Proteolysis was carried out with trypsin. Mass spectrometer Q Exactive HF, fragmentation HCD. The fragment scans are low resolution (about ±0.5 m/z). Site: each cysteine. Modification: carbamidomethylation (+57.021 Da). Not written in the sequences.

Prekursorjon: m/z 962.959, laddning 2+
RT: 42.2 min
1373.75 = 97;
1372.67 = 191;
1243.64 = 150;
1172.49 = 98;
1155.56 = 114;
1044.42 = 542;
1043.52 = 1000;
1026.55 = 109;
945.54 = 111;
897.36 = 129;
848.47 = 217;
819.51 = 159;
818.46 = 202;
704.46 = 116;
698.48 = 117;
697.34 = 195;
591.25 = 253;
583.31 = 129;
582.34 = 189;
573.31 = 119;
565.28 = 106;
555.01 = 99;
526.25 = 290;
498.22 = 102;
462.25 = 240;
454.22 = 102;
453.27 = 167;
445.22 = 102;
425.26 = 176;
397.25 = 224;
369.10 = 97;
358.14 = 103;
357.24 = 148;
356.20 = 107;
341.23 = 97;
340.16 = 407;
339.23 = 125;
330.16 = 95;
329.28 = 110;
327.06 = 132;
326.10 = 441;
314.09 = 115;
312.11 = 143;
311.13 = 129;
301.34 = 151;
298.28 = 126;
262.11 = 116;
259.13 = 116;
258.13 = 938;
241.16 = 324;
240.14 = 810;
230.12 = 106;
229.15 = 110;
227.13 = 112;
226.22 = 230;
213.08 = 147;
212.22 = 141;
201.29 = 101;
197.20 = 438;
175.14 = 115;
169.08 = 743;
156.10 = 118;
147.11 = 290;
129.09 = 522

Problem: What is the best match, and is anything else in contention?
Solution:
#1 EQVPVEAEPQNIEDEAK: 0.99

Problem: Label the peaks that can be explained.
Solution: {"y1-H2O": 129.09, "y1": 147.11, "b2-H2O": 240.14, "b2": 258.13, "a3 or y3-H2O": 329.28, "b3-H2O": 339.23, "b3-NH3": 340.16, "b3": 357.24, "y4-NH3": 445.22, "b4": 454.22, "y4": 462.25, "y5-H2O": 573.31, "y5": 591.25, "y6": 704.46, "y7": 818.46, "y9": 1043.52, "y9 isotope": 1044.42, "y10-NH3": 1155.56, "y10": 1172.49, "y11": 1243.64, "y12": 1372.67, "y12 isotope": 1373.75}